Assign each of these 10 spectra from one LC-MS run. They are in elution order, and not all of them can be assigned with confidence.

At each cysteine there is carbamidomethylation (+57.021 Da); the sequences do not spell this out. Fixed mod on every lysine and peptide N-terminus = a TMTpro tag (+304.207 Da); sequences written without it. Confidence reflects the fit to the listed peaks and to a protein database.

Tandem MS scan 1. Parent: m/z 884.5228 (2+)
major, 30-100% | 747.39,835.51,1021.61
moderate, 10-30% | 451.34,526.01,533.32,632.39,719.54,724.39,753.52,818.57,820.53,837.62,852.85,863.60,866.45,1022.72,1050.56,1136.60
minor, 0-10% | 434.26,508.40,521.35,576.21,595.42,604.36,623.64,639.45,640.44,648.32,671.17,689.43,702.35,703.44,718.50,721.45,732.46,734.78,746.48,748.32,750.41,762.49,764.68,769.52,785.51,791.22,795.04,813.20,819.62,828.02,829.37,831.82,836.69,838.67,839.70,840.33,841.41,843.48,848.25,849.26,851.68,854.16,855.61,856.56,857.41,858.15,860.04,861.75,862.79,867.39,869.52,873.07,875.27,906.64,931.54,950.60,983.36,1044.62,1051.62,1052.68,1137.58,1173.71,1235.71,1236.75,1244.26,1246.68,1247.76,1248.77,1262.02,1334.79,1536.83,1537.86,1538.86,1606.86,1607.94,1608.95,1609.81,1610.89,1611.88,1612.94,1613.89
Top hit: EVVN[Deamidated]AIIESGK
Assignment confidence: secure
Monoisotopic mass: 1767.0275 Da; Cleavages seen: 10 of 10; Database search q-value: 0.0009; Species: Homo sapiens
Interpreted peaks: {"y1": 451.34, "y2": 508.40, "b2": 533.32, "y3": 595.42, "a3": 604.36, "b3": 632.39, "a4": 719.54, "y4": 724.39, "b4": 747.39, "b4 iso1": 748.32, "b5": 818.57, "b5 iso1": 819.62, "y5-NH3": 820.53, "y5": 837.62, "y5 iso1": 838.67, "b6": 931.54, "y6": 950.60, "y7": 1021.61, "y7 iso1": 1022.72, "b7": 1044.62, "y8": 1136.60, "y8 iso1": 1137.58, "b8": 1173.71, "y9": 1235.71, "y9 iso1": 1236.75, "y10": 1334.79}

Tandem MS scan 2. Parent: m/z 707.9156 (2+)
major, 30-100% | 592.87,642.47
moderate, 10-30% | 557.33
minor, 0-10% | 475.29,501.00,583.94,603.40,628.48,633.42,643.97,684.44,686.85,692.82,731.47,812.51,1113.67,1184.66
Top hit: AVQQPDGLAVL
Assignment confidence: probable
Monoisotopic mass: 1413.8152 Da; Cleavages seen: 4 of 10; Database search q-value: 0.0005; Species: Homo sapiens
Interpreted peaks: {"b8^2": 557.33, "b3": 603.40, "y7": 684.44, "b4": 731.47, "b8": 1113.67, "b9": 1184.66}

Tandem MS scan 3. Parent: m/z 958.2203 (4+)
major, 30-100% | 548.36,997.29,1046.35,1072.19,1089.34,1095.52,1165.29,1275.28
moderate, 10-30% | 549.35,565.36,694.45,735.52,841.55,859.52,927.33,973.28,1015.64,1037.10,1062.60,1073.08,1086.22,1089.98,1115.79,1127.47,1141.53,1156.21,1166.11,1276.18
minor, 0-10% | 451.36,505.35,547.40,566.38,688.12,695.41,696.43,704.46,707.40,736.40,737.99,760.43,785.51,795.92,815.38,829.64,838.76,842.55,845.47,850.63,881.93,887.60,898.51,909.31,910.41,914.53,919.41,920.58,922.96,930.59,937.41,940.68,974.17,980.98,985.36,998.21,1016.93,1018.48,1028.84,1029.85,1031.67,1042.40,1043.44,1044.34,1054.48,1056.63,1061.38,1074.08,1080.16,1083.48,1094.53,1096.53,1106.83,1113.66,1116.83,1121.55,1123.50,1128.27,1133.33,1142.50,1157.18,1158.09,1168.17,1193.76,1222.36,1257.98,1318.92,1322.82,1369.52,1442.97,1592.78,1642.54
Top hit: HIDIDPNN[Deamidated]AHILDGNAADLQAECDAFENK
Assignment confidence: uncertain
Other candidates: HIDIDPN[Deamidated]NAHILDGNAADLQAECDAFENK [outside chance]; HIDIDPNNAHILDGN[Deamidated]AADLQAECDAFENK [outside chance]
Same sequence; the site is what is uncertain.
Species: Homo sapiens
Interpreted peaks under the best match: {"y1": 451.36, "y2-H2O": 547.40, "y2-NH3": 548.36, "y2-NH3 iso1": 549.35, "y2": 565.36, "y2 iso1": 566.38, "y3": 694.45, "y3 iso1": 695.41, "y4": 841.55, "y4 iso1": 842.55, "b22^3": 881.93, "b5": 898.51, "b15^2": 973.28, "b25^3": 997.29, "b26^3": 1046.35, "b27^3": 1089.34, "b28^3": 1127.47, "b19^2": 1158.09, "b20^2": 1222.36}

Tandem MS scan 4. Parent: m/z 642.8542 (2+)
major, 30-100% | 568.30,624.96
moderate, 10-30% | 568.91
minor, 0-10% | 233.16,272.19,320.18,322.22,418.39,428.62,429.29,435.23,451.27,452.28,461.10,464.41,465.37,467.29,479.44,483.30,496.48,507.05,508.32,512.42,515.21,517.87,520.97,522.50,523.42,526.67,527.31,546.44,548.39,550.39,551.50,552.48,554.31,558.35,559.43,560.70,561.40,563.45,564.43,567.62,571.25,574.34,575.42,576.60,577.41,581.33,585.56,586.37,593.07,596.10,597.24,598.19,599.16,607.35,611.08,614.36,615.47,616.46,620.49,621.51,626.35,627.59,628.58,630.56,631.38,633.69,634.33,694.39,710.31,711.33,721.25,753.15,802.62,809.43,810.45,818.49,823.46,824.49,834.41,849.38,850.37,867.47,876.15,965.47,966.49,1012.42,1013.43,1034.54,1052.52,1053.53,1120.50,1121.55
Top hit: IGVDEFSTL
Assignment confidence: probable
Monoisotopic mass: 1283.6934 Da; Cleavages seen: 4 of 8; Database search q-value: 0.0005; Species: Homo sapiens
Interpreted peaks: {"y2": 233.16, "b3": 574.34, "b3 iso1": 575.42, "y6": 711.33, "b5": 818.49, "b6": 965.47, "b6 iso1": 966.49, "b7": 1052.52, "b7 iso1": 1053.53}

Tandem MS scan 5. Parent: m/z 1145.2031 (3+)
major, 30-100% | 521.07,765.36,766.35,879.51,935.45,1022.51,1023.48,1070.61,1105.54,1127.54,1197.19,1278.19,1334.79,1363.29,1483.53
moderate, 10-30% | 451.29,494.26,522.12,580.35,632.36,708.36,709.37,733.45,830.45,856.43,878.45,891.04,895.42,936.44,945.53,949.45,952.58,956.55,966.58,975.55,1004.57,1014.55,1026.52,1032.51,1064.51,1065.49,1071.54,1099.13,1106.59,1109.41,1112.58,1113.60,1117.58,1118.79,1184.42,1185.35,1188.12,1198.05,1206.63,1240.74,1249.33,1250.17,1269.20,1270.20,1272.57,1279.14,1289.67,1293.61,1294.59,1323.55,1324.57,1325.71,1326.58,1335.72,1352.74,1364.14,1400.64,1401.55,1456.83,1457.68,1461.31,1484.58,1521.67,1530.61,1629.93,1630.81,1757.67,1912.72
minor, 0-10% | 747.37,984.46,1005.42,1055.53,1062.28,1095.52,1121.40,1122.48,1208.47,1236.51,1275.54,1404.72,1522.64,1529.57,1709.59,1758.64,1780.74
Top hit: EVVTSEDGSDCPEAMDLGTLSGIGTLDGFR selected as M+1
Assignment confidence: uncertain
Interpreted peaks: {"y4": 494.26, "b3": 632.36, "y6": 708.36, "b4": 733.45, "y7-H2O": 747.37, "y7": 765.36, "y7 iso1": 766.35, "y8": 878.45, "y9": 935.45, "y9 iso1": 936.44, "b6": 949.45, "b15^2": 956.55, "y19^2": 975.55, "y10": 1022.51, "y10 iso1": 1023.48, "y20^2": 1055.53, "b7": 1064.51, "b7 iso1": 1065.49, "b17^2": 1070.61, "b18^2": 1099.13, "y11-H2O": 1117.58, "b20-H2O^2": 1197.19, "b9": 1208.47, "y12": 1236.51, "b22-H2O^2": 1269.20, "b22^2": 1278.19, "y13": 1293.61, "y13 iso1": 1294.59, "b10": 1323.55, "b10 iso1": 1324.57, "b23-H2O^2": 1325.71, "b23^2": 1334.79, "b24^2": 1363.29, "y27^2": 1401.55, "b25-H2O^2": 1404.72, "b26-H2O^2": 1461.31, "b11": 1483.53, "b11 iso1": 1484.58, "y15": 1521.67, "y15 iso1": 1522.64, "b29^2": 1629.93, "b14": 1780.74}

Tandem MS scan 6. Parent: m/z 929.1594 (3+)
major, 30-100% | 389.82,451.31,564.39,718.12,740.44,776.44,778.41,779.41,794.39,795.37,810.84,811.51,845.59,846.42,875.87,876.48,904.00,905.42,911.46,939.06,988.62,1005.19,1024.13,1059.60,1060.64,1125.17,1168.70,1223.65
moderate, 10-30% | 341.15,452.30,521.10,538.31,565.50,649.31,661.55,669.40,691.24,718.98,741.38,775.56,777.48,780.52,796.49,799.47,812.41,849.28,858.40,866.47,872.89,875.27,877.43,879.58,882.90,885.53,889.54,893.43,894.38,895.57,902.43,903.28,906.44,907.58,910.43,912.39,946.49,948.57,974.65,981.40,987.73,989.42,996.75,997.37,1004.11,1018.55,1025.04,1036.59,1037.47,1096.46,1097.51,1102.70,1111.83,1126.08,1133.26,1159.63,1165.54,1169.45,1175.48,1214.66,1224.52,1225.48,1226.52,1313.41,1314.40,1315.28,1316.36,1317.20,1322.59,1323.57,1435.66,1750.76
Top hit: SQEPVTLDFLDAELEN[Deamidated]DIK
Assignment confidence: secure
Monoisotopic mass: 2784.4566 Da; Cleavages seen: 12 of 18; Species: Homo sapiens
Interpreted peaks: {"y1": 451.31, "y1 iso1": 452.30, "y2": 564.39, "y2 iso1": 565.50, "b3": 649.31, "b9^2": 661.55, "b10^2": 718.12, "b11^2": 775.56, "y4": 794.39, "y4 iso1": 795.37, "b12^2": 810.84, "b5": 845.59, "b13-H2O^2": 866.47, "b13^2": 875.87, "b6": 946.49, "b15-H2O^2": 987.73, "b15^2": 996.75, "y6-H2O": 1018.55, "y6": 1036.59, "b7": 1059.60, "b7 iso1": 1060.64, "b17-H2O^2": 1102.70, "b17^2": 1111.83, "y7": 1165.54}

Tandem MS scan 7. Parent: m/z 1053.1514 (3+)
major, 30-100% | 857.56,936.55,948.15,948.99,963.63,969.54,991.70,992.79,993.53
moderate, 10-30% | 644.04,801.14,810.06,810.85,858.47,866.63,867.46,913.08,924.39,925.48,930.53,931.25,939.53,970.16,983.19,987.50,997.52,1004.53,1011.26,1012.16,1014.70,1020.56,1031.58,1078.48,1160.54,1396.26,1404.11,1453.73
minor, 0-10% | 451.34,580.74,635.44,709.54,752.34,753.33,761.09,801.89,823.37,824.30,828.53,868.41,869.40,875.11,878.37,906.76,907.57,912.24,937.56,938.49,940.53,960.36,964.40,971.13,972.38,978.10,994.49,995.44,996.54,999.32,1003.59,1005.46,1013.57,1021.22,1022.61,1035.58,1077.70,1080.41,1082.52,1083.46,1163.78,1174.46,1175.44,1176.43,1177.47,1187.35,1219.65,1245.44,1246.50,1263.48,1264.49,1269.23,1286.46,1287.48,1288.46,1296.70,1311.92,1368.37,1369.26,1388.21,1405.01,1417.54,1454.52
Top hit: FECTESEVMNSLYSGDPQDQLAVAY
Assignment confidence: probable
Monoisotopic mass: 3156.4228 Da; Cleavages seen: 7 of 24; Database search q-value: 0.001; Species: Homo sapiens
Interpreted peaks: {"b12-H2O^2": 857.56, "b12^2": 866.63, "b13^2": 948.15, "y9-NH3": 987.50, "b14^2": 991.70, "y9": 1004.53, "y9 iso1": 1005.46, "b16^2": 1077.70, "y12": 1263.48, "b8": 1286.46, "b22^2": 1404.11, "b9": 1417.54}

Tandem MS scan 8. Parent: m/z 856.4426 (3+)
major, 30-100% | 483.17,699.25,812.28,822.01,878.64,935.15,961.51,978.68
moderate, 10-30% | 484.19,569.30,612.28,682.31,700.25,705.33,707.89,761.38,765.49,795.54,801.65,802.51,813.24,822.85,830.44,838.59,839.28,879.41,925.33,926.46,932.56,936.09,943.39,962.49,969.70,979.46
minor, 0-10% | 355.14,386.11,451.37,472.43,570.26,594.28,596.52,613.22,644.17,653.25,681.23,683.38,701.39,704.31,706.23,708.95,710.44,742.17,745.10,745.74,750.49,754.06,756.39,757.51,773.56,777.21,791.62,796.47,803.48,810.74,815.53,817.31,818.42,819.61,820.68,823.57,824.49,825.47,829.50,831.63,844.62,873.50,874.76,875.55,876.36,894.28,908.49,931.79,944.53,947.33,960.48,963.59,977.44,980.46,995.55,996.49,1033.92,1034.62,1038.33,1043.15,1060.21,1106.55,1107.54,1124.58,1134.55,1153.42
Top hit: VEEVSLPEQVDIIISEPM[Oxidation]GY
Assignment confidence: probable
Other candidates: VEEVSLPEQVDIIISEP[Oxidation]MGY [outside chance]
Same sequence; the site is what is uncertain.
Monoisotopic mass: 2566.3049 Da; Cleavages seen: 10 of 19; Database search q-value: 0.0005; Species: Homo sapiens
Interpreted peaks under the best match: {"y3": 386.11, "y4": 483.17, "y4 iso1": 484.19, "y5-H2O or b8^2": 594.28, "y5": 612.28, "y5 iso1": 613.22, "y6-H2O": 681.23, "y6": 699.25, "y6 iso1": 700.25, "b10^2": 707.89, "b4": 761.38, "b11^2": 765.49, "y7": 812.28, "y7 iso1": 813.24, "b12^2": 822.01, "b5-H2O": 830.44, "b5-H2O iso1": 831.63, "b13^2": 878.64, "y8": 925.33, "y8 iso1": 926.46, "b14^2": 935.15, "b6": 961.51, "b6 iso1": 962.49, "b15-H2O^2": 969.70, "b15^2": 978.68, "y10": 1153.42}

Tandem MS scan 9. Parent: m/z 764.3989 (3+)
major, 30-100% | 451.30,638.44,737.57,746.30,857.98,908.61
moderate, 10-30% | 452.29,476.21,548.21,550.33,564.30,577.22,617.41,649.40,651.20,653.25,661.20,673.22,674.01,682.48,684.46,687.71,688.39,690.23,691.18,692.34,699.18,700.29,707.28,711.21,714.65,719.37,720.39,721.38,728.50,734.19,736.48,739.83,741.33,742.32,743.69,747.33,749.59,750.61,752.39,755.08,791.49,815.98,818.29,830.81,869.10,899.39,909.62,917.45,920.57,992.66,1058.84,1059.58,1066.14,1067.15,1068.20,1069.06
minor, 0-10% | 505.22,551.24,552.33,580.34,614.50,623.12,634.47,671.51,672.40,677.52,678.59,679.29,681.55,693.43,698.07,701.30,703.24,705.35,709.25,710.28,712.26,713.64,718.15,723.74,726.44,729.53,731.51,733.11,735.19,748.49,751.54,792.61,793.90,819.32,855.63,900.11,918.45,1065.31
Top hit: GLAEDIENEVVQITWN[Deamidated]R
Assignment confidence: favoured
Interpreted peaks: {"y3": 476.21, "y4": 577.22, "b9^2": 638.44, "y5": 690.23, "b11^2": 737.57, "y6": 818.29, "y6 iso1": 819.32, "b13^2": 857.98, "b14^2": 908.61, "y7": 917.45, "y7 iso1": 918.45}

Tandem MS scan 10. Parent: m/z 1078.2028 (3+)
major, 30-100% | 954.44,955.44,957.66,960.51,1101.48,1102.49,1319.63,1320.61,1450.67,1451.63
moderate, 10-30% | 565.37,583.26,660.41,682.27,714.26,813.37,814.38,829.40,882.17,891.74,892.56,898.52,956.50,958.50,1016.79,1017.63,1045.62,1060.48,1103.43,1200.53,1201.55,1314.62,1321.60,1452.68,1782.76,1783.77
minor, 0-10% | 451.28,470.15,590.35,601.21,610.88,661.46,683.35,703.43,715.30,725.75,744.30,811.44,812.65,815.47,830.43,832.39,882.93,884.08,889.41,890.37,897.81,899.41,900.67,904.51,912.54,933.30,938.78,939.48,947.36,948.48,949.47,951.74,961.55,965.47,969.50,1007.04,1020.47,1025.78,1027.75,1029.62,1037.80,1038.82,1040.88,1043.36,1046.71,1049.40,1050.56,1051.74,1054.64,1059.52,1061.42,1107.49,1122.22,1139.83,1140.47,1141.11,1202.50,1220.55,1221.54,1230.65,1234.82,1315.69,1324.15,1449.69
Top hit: DAVLEDCLVMPDQEIVFPLDM[Oxidation]GIVGH
Assignment confidence: probable
Monoisotopic mass: 3231.5827 Da; Cleavages seen: 13 of 25; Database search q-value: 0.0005; Species: Homo sapiens
Interpreted peaks: {"b3": 590.35, "b8^2": 610.88, "b9^2": 660.41, "b4": 703.43, "y7": 744.30, "b5": 832.39, "y16^2": 891.74, "b6": 947.36, "y9": 954.44, "y9 iso1": 955.44, "y17^2": 957.66, "b14^2": 960.51, "y18^2": 1007.04, "b15^2": 1016.79, "y10": 1101.48, "y10 iso1": 1102.49, "b7": 1107.49, "y11": 1200.53, "y11 iso1": 1201.55, "b8": 1220.55, "b8 iso1": 1221.54, "b9": 1319.63, "b9 iso1": 1320.61, "b10": 1450.67, "b10 iso1": 1451.63, "y16": 1782.76, "y16 iso1": 1783.77}

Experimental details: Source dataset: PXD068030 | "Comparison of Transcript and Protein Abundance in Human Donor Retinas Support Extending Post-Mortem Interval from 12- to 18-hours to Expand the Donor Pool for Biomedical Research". The biological material was derived from Homo sapiens. The study tested whether extending the post-mortem interval from 12 to 18 hours changes transcript and protein abundance in human donor retinas. Paired eyes from 7 donors were used: the right eye retina was preserved at 12 hours and the left eye at 18 hours. Proteins were measured by TMTpro 16-plex quantitative proteomics, with all samples in one multiplex split into high-pH fractions. Proteins were cut into peptides with trypsin. Run on Orbitrap Eclipse, fragmented with CID. Low-resolution MS/MS; allow 0.5 m/z on fragment masses.